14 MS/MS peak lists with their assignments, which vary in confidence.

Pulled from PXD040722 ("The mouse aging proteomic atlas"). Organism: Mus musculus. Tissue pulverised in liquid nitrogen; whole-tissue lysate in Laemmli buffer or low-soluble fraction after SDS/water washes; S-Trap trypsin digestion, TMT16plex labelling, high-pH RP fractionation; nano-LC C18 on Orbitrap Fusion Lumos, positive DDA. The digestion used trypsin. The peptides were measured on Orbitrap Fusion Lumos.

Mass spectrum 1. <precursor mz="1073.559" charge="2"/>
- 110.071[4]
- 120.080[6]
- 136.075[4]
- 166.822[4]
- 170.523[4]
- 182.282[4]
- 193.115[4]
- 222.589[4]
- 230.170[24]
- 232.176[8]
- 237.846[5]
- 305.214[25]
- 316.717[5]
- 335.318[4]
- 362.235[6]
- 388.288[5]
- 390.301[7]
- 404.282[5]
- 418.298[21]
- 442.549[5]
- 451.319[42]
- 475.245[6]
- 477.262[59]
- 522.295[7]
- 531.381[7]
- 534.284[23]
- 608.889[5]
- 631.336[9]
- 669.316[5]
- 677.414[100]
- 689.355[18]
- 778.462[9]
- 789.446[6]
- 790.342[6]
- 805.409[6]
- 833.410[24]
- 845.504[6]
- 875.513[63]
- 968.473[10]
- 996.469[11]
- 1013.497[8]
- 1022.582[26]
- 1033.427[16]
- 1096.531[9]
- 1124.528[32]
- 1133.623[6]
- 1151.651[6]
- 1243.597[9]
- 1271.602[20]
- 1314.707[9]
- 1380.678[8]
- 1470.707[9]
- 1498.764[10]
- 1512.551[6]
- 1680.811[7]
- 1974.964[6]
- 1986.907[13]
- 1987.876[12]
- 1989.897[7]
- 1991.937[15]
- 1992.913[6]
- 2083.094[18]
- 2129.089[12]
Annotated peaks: 120.08 (immonium F), 136.08 (immonium Y), 305.21 (whole tag), 362.24 (b1), 451.32 (y1), 477.26 (b2), 534.28 (b3), 631.34 (b4), 677.41 (y3), 778.46 (y4), 805.41 (a5), 833.41 (b5), 875.51 (y5), 968.47 (a6), 996.47 (b6), 1022.58 (y6), 1096.53 (a7), 1124.53 (b7), 1133.62 (y7-NH3), 1243.60 (a8), 1271.60 (b8), 1498.76 (y9-NH3)
Suggested sequence: [TMTpro]-GDGPW[Oxidation]YQFPTPEK[TMTpro] (70%); else another sequence or form (30%)
Precursor neutral mass: 2145.103 Da

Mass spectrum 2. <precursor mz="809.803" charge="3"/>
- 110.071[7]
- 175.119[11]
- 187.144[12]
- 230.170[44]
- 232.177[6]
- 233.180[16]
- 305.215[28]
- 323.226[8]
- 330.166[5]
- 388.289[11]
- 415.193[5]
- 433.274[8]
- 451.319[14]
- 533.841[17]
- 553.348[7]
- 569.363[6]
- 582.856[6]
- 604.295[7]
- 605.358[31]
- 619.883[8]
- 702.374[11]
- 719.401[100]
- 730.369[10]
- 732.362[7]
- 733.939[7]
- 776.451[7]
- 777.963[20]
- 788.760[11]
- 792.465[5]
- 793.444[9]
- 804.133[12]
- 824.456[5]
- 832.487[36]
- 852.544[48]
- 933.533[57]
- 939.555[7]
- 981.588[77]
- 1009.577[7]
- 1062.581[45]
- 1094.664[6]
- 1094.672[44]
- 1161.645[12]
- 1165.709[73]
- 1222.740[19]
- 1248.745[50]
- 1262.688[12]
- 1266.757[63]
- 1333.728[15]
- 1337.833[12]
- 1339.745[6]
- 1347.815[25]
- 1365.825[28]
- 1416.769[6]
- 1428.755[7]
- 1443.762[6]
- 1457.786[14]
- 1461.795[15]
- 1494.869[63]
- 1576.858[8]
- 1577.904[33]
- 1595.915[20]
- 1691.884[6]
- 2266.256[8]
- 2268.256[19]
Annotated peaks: 305.22 (whole tag), 330.17 (TVE internal), 451.32 (y1), 605.36 (y3), 702.37 (y4-NH3), 719.40 (y4), 804.13 (prec-NH3+++), 832.49 (y5), 852.54 (b2), 933.53 (y6), 981.59 (b3), 1062.58 (y7), 1094.67 (b4), 1161.65 (y8), 1165.71 (b5), 1248.75 (b6-H2O), 1262.69 (y9), 1266.76 (b6), 1333.73 (y10), 1337.83 (a7), 1347.82 (b7-H2O), 1365.83 (b7), 1494.87 (b8), 1577.90 (b9-H2O), 1595.92 (b9)
Suggested sequence: [TMTpro]-K[TMTpro]DEIATVETINN[Ammonia-loss]GK[TMTpro] (60%); else [TMTpro]-K[TMTpro]DEIATVETIN[Ammonia-loss]NGK[TMTpro] (10%); else another sequence or form (30%)
The doubt is over which residue is modified.
Precursor neutral mass: 2426.387 Da

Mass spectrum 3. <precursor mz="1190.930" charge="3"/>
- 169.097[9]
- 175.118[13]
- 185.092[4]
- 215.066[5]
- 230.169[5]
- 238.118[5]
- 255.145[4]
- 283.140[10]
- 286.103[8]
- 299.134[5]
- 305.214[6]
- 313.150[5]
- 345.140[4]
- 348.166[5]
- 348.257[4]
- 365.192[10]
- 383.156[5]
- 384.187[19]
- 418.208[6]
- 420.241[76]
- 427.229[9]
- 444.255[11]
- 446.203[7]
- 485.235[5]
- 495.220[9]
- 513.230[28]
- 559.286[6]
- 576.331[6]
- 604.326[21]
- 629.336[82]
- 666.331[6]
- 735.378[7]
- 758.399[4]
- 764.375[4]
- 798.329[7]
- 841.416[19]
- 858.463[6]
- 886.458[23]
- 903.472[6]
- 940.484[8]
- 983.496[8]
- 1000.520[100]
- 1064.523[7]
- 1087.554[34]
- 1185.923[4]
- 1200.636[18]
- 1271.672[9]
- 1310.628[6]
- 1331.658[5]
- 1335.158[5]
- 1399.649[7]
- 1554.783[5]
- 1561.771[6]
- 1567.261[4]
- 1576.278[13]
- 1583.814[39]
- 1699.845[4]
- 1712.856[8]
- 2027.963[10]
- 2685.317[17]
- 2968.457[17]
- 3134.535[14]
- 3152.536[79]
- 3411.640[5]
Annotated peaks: 175.12 (y1), 283.14 (PGQ internal), 299.13 (PSN internal), 305.21 (whole tag), 313.15 (QPS internal), 420.24 (b1), 427.23 (y4-NH3), 444.26 (y4), 446.20 (PSNF internal), 495.22 (PDGQP internal), 559.29 (PSNFI internal), 576.33 (a3), 604.33 (b3), 629.34 (y6), 758.40 (b5), 841.42 (y8), 858.46 (a6), 886.46 (b6), 1310.63 (y11-NH3), 1331.66 (b10), 1567.26 (y28-H2O++), 1576.28 (y28++), 2027.96 (y17), 2685.32 (y23)
Suggested sequence: [TMTpro]-DPSPGQPSNFIVPFQEQAW[Oxidation]QRPDGQPATR (35%); else another sequence or form (65%)
Precursor neutral mass: 3569.768 Da

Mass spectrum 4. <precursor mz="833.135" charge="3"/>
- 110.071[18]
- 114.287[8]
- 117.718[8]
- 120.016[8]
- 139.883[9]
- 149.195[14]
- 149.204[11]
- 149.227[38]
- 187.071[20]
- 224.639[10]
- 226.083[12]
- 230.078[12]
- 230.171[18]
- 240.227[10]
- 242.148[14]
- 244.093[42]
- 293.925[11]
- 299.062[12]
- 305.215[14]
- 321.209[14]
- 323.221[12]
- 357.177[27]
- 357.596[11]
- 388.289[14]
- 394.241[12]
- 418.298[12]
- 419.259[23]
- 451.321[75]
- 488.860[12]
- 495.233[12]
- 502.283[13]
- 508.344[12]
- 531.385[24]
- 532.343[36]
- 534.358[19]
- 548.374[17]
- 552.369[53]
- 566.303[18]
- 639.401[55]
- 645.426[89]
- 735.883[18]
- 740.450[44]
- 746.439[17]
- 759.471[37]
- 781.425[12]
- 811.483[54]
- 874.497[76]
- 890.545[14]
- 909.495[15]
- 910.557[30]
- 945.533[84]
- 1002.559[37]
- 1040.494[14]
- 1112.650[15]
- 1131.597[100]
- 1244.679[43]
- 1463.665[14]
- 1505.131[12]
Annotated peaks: 187.07 (DA internal), 230.08 (ND internal), 242.15 (IQ internal), 244.09 (QD internal), 305.22 (whole tag), 357.18 (IQD internal), 419.26 (b1), 451.32 (y1), 532.34 (b2), 534.36 (y2-H2O), 552.37 (y2), 639.40 (y3), 645.43 (b3), 740.45 (y4), 759.47 (b4), 811.48 (y5), 874.50 (b5), 910.56 (y6), 945.53 (b6), 1002.56 (b7), 1131.60 (b8), 1244.68 (b9)
Suggested sequence: [TMTpro]-NLINDAGEIQDVVATSTK[TMTpro] isolated at M+1 (99%)
Formula: C95[13C]14H184N24[15N]4O37
Calculated monoisotopic mass: 2495.3728 Da
Explained intensity: 66%
Bond coverage: 15 of 17
Source protein: Enoyl-CoA delta isomerase 3, peroxisomal (Eci3, Q78JN3)
Taxon: Mus musculus
Precursor neutral mass: 2496.383 Da (M+1 peak)

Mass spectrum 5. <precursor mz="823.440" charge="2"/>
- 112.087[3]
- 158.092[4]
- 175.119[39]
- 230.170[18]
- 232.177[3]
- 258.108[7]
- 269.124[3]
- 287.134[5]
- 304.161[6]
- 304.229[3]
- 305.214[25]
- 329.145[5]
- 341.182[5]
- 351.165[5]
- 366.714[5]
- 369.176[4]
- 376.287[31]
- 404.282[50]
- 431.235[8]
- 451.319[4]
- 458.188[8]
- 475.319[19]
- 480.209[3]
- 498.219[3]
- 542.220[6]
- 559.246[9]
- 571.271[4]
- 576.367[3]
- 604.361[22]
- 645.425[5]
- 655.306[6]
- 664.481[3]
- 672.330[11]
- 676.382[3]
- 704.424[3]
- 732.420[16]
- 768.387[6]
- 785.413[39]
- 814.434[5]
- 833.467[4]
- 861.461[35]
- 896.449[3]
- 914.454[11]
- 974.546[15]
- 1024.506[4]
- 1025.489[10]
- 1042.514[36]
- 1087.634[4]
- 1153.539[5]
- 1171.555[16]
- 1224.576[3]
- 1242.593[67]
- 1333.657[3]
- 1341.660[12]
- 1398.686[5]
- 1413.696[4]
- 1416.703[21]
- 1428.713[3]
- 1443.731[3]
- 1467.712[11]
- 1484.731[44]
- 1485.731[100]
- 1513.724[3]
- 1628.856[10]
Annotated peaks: 112.09 (immonium R-NH3), 158.09 (y1-NH3), 175.12 (y1), 258.11 (EQ internal), 287.13 (y2-NH3), 304.16 (y2), 305.21 (whole tag), 329.15 (AEQ internal), 369.18 (LD[Dehydrated]AS internal), 376.29 (a1), 404.28 (b1), 458.19 (AEQE internal), 475.32 (b2), 542.22 (y5-NH3), 559.25 (y5), 576.37 (a3), 604.36 (b3), 655.31 (y6-NH3), 672.33 (y6), 704.42 (a4), 732.42 (b4), 768.39 (y7-NH3), 785.41 (y7), 814.43 (prec-H2O++), 833.47 (a5), 861.46 (b5), 896.45 (y8-H2O), 914.45 (y8), 974.55 (b6), 1024.51 (y9-H2O), 1025.49 (y9-NH3), 1042.51 (y9), 1087.63 (b7), 1153.54 (y10-H2O), 1171.56 (y10), 1224.58 (y11-H2O), 1242.59 (y11)
Suggested sequence: [TMTpro]-VAEQELLD[Dehydrated]ASER (45%); else [TMTpro]-VAEQELLDAS[Dehydrated]ER (40%); else another sequence or form (15%)
The doubt is over which residue is modified.
Source protein: Myosin-4 (Myh4, Q5SX39)
Taxon: Mus musculus
Precursor neutral mass: 1644.865 Da

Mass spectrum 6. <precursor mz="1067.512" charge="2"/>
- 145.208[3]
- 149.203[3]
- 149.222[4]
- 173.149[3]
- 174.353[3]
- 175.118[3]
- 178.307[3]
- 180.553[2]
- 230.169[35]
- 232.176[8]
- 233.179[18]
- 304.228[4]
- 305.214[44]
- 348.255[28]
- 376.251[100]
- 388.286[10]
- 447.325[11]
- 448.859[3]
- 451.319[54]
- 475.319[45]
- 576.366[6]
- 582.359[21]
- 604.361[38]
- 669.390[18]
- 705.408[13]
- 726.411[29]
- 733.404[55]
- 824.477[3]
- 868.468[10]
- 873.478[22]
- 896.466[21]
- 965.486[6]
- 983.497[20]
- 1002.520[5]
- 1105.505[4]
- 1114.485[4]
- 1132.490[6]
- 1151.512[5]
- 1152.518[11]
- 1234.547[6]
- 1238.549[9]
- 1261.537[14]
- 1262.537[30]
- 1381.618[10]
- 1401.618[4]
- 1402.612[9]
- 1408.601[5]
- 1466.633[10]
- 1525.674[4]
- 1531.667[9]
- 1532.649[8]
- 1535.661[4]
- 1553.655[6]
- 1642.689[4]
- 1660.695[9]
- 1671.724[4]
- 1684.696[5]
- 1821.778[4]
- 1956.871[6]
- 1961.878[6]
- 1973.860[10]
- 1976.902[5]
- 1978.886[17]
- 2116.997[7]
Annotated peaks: 305.21 (whole tag), 348.26 (a1), 376.25 (b1), 447.33 (a2), 451.32 (y1), 475.32 (b2), 576.37 (a3), 582.36 (y2), 604.36 (b3), 669.39 (y3), 705.41 (a4), 726.41 (y4), 733.40 (b4), 868.47 (a5), 873.48 (y5), 896.47 (b5), 965.49 (b6-H2O), 983.50 (b6), 1002.52 (y6), 1114.49 (b7-H2O), 1132.49 (b7), 1151.51 (y7), 1238.55 (y8), 1261.54 (b8), 1401.62 (y9), 1408.60 (b9)
Suggested sequence: [+304.2071]-AVEEYSC[+45.9877]EFGSMK[+304.2071] (90%)
Source protein: Solute carrier family 25 member 3 (Slc25a3, Q8VEM8)
Taxon: Mus musculus
Precursor neutral mass: 2133.009 Da

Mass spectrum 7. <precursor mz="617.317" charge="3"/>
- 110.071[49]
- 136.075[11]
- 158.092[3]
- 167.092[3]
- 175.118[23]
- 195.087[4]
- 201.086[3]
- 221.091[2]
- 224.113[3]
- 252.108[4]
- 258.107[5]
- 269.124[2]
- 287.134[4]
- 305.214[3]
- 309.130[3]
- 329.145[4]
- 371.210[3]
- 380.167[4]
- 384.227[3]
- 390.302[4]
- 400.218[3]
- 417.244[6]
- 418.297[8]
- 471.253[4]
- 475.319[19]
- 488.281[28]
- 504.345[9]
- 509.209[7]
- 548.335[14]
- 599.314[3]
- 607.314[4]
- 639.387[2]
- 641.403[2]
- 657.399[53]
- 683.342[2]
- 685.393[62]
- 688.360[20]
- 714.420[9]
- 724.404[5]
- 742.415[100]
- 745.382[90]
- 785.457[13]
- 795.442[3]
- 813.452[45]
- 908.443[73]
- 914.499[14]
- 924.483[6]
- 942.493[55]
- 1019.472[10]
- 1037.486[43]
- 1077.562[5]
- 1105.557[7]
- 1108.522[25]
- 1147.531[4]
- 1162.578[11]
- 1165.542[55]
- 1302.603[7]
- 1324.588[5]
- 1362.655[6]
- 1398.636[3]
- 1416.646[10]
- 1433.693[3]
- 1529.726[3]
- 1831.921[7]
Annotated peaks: -
Suggested sequence: no peptide assigned
Precursor neutral mass: 1848.929 Da

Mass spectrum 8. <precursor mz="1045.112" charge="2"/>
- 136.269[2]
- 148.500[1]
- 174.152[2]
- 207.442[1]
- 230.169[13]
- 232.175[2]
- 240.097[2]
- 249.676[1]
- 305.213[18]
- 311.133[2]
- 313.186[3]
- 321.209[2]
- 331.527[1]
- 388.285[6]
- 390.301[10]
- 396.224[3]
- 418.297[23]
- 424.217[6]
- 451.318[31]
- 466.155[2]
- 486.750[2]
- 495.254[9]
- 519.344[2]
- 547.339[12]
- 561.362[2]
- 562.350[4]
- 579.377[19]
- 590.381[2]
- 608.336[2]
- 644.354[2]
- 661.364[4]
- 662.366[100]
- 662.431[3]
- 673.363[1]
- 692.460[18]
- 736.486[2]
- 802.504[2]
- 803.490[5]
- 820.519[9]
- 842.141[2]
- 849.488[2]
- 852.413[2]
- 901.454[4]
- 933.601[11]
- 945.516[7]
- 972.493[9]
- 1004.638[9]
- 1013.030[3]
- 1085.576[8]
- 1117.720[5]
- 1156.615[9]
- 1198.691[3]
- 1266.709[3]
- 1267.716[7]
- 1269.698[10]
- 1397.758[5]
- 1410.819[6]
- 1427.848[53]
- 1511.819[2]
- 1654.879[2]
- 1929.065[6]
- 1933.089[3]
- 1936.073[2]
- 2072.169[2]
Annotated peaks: 240.10 (E[Dehydrated]Q internal), 305.21 (whole tag), 311.13 (E[Dehydrated]QA internal), 313.19 (QAL internal), 390.30 (a1), 418.30 (b1), 424.22 (E[Dehydrated]QAL internal), 451.32 (y1), 519.34 (a2), 547.34 (b2), 561.36 (y2-H2O), 562.35 (y2-NH3), 579.38 (y2), 644.35 (b3-H2O), 662.37 (b3), 692.46 (y3), 802.50 (y4-H2O), 803.49 (y4-NH3), 820.52 (y4), 901.45 (b5), 933.60 (y5), 972.49 (b6), 1004.64 (y6), 1085.58 (b7), 1117.72 (y7), 1156.62 (b8), 1269.70 (b9), 1397.76 (b10), 1410.82 (y10-NH3), 1427.85 (y10), 1654.88 (y12-NH3)
Suggested sequence: [TMTpro]-IEDE[Dehydrated]QALALQLQK[TMTpro] (85%); else another sequence or form (15%)
Formula: C81[13C]14H159N19[15N]4O28
Calculated monoisotopic mass: 2088.2076 Da
Explained intensity: 79%
Bond coverage: 11 of 12
Source protein: Myosin-6 (Myh6, Q02566)
Taxon: Mus musculus
Precursor neutral mass: 2088.209 Da

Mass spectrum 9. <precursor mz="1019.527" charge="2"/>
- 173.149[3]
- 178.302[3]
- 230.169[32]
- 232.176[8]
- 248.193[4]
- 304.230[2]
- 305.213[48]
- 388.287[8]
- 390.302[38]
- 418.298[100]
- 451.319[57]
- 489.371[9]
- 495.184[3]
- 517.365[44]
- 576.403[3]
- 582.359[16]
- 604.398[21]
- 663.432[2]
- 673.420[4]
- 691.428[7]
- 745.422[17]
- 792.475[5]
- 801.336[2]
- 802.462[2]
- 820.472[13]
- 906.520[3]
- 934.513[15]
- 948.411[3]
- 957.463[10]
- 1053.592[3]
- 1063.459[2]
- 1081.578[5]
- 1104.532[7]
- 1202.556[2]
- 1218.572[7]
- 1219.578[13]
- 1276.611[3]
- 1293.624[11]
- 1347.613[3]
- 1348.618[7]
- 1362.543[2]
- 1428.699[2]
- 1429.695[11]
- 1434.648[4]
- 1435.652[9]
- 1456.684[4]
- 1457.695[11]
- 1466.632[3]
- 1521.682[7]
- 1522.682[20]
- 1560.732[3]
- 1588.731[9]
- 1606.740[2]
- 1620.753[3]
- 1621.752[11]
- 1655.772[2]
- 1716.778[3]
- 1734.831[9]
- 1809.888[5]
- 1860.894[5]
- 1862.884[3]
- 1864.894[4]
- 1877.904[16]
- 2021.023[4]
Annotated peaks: 305.21 (whole tag), 390.30 (a1), 418.30 (b1), 451.32 (y1), 489.37 (a2), 517.37 (b2), 576.40 (a3), 582.36 (y2), 604.40 (b3), 663.43 (a4), 673.42 (b4-H2O), 691.43 (b4), 745.42 (y3), 792.48 (a5), 802.46 (b5-H2O), 820.47 (b5), 906.52 (a6), 934.51 (b6), 957.46 (y5), 1053.59 (a7), 1081.58 (b7), 1104.53 (y6), 1218.57 (y7), 1293.62 (b9), 1347.61 (y8), 1428.70 (a10), 1434.65 (y9), 1456.68 (b10), 1521.68 (y10), 1620.75 (y11)
Suggested sequence: [TMTpro]-LVSSENFD[Dehydrated]DYMK[TMTpro] (45%); else [TMTpro]-LVSSENFDD[Dehydrated]YMK[TMTpro] (45%)
The doubt is over which residue is modified.
Source protein: Fatty acid-binding protein, adipocyte (Fabp4, P04117)
Taxon: Mus musculus
Precursor neutral mass: 2037.039 Da

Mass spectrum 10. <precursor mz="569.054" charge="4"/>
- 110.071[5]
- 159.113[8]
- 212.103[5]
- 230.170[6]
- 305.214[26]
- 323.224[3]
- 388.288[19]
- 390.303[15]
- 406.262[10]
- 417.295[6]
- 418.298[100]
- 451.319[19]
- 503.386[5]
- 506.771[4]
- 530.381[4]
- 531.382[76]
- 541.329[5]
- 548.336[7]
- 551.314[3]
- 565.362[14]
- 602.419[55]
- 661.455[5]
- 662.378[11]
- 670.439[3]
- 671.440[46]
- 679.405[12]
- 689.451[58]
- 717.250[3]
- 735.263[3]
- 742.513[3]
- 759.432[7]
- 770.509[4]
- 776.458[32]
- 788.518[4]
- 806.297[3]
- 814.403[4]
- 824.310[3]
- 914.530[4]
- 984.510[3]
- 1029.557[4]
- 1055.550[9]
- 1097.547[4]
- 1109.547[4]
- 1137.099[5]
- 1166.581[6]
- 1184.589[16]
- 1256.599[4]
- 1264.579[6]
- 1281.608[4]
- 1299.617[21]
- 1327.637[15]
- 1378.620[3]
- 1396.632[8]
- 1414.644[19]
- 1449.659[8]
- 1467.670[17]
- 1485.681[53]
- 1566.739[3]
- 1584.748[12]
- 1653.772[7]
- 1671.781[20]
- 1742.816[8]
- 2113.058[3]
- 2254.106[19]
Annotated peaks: 212.10 (PN internal), 305.21 (whole tag), 390.30 (a1), 418.30 (b1), 451.32 (y1), 503.39 (a2), 531.38 (b2), 548.34 (y2-NH3), 565.36 (y2), 602.42 (b3), 661.46 (a4), 662.38 (y3-NH3), 671.44 (b4-H2O), 679.41 (y3), 689.45 (b4), 759.43 (y4-NH3), 770.51 (b5-H2O), 776.46 (y4), 788.52 (b5), 1137.10 (prec++), 1166.58 (y8-H2O), 1184.59 (y8), 1256.60 (b9), 1281.61 (y9-H2O), 1299.62 (y9), 1327.64 (b10), 1396.63 (y10-H2O), 1414.64 (y10), 1467.67 (y11-H2O), 1485.68 (y11), 1566.74 (y12-H2O), 1584.75 (y12), 1653.77 (y13-H2O), 1671.78 (y13), 1742.82 (y14)
Suggested sequence: [TMTpro]-LIASVADDEAAVPNNK[TMTpro] + a calcium ion in place of two protons (+37.947 Da) (site open) (90%)
Source protein: L-lactate dehydrogenase B chain (Ldhb, P16125)
Taxon: Mus musculus
Precursor neutral mass: 2272.187 Da

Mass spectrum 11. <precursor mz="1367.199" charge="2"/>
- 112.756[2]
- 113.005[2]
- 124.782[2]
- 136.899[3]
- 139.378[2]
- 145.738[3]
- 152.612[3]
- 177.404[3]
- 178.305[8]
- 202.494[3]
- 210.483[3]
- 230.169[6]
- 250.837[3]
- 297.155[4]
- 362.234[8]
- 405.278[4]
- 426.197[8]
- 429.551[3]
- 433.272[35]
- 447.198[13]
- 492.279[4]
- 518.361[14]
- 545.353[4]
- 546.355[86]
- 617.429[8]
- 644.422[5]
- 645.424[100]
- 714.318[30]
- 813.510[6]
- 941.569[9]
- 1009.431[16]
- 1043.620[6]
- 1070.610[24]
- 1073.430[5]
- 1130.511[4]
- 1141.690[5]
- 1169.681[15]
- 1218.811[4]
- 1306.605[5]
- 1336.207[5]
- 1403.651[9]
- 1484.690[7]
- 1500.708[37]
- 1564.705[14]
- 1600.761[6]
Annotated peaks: 297.16 (PAQ internal), 362.23 (b1), 405.28 (a2), 426.20 (PAQE internal), 433.27 (b2), 447.20 (y3-NH3), 492.28 (PPPTV internal), 518.36 (a3), 546.36 (b3), 617.43 (a4), 645.42 (b4), 714.32 (y5), 813.51 (b6), 941.57 (b7), 1009.43 (y8-CH4SO), 1070.61 (b8), 1073.43 (y8), 1141.69 (a9), 1169.68 (b9), 1306.61 (y11-CH4SO), 1403.65 (y12-CH4SO), 1500.71 (y13-CH4SO), 1564.71 (y13)
Suggested sequence: [TMTpro]-GAIVPAQEVPPPTVPM[Oxidation]DYSW[Dioxidation]AR (30%); else [TMTpro]-GAIVPAQEVPPPTVP[Oxidation]MDYSW[Dioxidation]AR (5%); else another sequence or form (65%)
The doubt is over which residue is modified.
Precursor neutral mass: 2732.383 Da

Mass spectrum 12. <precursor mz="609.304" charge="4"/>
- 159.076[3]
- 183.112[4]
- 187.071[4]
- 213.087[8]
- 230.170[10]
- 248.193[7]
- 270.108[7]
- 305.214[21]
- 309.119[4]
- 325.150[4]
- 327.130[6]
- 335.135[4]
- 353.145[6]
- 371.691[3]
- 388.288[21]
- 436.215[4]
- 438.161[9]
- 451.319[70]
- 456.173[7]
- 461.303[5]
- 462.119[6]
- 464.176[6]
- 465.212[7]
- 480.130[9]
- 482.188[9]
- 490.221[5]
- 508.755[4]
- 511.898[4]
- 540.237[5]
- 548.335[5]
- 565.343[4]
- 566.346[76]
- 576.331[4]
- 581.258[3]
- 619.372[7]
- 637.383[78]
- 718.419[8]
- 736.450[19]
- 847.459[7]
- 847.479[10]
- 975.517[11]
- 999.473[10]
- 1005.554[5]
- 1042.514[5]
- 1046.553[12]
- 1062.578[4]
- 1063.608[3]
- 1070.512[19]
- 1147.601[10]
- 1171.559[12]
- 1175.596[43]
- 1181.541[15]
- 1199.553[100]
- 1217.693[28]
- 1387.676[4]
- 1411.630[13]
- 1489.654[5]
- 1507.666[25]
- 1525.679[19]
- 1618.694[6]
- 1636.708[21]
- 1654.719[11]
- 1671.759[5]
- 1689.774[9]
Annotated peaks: 159.08 (GT internal), 187.07 (AD internal), 213.09 (PD internal), 270.11 (PDG internal), 305.21 (whole tag), 436.22 (b4++), 451.32 (y1), 548.34 (y2-H2O), 566.35 (y2), 619.37 (y3-H2O), 637.38 (y3), 718.42 (b3), 736.45 (y4), 847.48 (y5-H2O), 999.47 (b5), 1005.55 (y7-H2O), 1042.51 (a6), 1070.51 (b6), 1171.56 (a7), 1181.54 (b7-H2O), 1199.55 (b7), 1411.63 (b9)
Suggested sequence: [TMTpro]-QREEQAEPDGTEVADK[TMTpro] and an aluminium ion in place of three protons (+23.958 Da), position not fixed by the fragments (90%)
Precursor neutral mass: 2433.187 Da

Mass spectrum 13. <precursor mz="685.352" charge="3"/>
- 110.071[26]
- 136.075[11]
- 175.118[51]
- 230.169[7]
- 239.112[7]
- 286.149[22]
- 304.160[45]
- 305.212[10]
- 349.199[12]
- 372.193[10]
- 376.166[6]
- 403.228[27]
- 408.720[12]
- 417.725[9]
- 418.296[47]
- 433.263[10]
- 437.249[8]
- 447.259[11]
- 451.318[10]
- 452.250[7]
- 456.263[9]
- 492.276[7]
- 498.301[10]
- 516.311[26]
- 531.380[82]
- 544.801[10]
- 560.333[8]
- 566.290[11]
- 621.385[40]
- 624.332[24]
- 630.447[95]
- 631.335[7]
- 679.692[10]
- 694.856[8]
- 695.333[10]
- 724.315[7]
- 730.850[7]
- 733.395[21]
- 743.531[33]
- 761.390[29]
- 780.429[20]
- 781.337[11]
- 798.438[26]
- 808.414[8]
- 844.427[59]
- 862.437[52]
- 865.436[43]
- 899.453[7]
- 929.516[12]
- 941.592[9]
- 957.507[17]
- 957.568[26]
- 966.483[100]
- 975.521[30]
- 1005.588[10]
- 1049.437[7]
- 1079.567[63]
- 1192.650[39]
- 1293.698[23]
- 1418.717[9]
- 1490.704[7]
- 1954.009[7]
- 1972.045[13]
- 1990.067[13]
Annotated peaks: 136.08 (immonium Y), 175.12 (y1), 286.15 (y2-H2O), 304.16 (y2), 305.21 (whole tag), 403.23 (y3), 418.30 (b1), 498.30 (y4-H2O), 516.31 (y4), 531.38 (b2), 630.45 (b3), 724.32 (y6-H2O), 743.53 (b4), 781.34 (y7-H2O), 941.59 (b6-CH4SO), 1005.59 (b6), 1049.44 (y9)
Suggested sequence: [TMTpro]-IIVIM[Oxidation]DSYGSDLVER with an aluminium ion in place of three protons (+23.958 Da) (unlocalised) (90%)
Source protein: Long-chain-fatty-acid--CoA ligase 1 (Acsl1, P41216)
Taxon: Mus musculus
Precursor neutral mass: 2053.034 Da

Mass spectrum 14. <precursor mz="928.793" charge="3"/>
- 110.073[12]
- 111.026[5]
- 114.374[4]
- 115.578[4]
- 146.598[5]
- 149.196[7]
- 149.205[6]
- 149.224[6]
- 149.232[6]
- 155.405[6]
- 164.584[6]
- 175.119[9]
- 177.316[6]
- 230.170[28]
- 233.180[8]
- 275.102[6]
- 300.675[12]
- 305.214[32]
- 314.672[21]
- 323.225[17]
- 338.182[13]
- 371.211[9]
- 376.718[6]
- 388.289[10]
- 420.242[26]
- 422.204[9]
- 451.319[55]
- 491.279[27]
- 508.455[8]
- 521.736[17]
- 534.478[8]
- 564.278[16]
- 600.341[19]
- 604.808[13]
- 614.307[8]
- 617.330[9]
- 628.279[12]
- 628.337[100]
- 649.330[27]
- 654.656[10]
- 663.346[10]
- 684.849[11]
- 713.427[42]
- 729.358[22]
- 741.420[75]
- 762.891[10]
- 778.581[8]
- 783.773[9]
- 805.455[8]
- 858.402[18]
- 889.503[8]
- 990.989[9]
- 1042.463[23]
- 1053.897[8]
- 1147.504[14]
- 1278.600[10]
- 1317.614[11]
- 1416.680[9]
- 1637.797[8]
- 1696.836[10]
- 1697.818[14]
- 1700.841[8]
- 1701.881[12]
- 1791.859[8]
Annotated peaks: 110.07 (immonium H), 305.21 (whole tag), 314.67 (b3++), 371.21 (b4++), 420.24 (b1), 451.32 (y1), 491.28 (b2), 521.74 (y5-H2O++), 600.34 (a3), 604.81 (b9-H2O++), 628.34 (b3), 649.33 (b10++), 684.85 (b11++), 713.43 (a4), 729.36 (y3), 741.42 (b4), 762.89 (b13++), 858.40 (y4), 1042.46 (y5-H2O), 1147.50 (y6), 1317.61 (y8), 1416.68 (y9)
Suggested sequence: [+304.2071]-DAHLPP[+15.9949]GSMAAVGLSW[+15.9949]EEC[+45.9877]K[+304.2071] (30%); else [+304.2071]-DAHLPPGSM[+15.9949]AAVGLSW[+15.9949]EEC[+45.9877]K[+304.2071] (10%); else another sequence or form (60%)
The doubt is over which residue is modified.
Precursor neutral mass: 2783.357 Da